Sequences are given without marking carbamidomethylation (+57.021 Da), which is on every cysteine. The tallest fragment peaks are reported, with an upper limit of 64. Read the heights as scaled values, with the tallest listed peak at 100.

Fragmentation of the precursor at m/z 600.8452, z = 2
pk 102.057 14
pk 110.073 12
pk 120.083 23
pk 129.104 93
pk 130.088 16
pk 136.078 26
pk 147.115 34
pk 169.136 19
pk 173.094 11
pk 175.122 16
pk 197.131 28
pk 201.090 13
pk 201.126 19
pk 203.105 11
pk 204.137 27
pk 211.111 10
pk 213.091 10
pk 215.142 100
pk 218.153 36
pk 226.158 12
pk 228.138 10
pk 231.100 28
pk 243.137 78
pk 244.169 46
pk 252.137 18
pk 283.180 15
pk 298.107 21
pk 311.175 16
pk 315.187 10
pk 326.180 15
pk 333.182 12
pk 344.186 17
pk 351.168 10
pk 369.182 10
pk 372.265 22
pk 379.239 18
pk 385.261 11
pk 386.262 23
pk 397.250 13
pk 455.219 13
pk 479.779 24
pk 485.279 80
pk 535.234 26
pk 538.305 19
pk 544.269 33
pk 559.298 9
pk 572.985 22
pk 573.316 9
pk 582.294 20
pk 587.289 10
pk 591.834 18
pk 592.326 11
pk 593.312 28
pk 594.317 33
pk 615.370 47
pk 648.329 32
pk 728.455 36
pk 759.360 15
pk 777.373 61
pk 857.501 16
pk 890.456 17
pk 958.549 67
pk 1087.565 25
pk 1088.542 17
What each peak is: a2 215.142, y1-H2O 129.104, b2 243.137, y8 958.549, y5 615.370, y2 244.169, y6 728.455, y1 147.115, y8++ 479.779, y3 372.265, prec-H2O++ 591.834, b3 344.186, y7 857.501, y1-NH3 130.088, immonium E 102.057, b4-H2O 455.219, y2-H2O 226.158, prec-NH3++ 592.326
Proposed peptide: LETELGWKPK
Confidence: almost certain
Other candidates: n/a
Modifications: none
Elemental formula: C56H89N13O16
Explained intensity: 41%
Cleavages seen: 7 of 9
Neutral mass: 1199.676 Da

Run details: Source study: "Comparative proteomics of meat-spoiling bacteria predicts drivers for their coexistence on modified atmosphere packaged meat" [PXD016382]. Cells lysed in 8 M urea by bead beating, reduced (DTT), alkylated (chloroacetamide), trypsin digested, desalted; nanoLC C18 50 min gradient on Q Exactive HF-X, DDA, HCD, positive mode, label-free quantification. Recorded for this sample: material: bacterial cells; medium: meat simulation medium; time: exponential growth phase. Enzyme: trypsin. The spectra come from Q Exactive HF-X, and fragmentation was by HCD.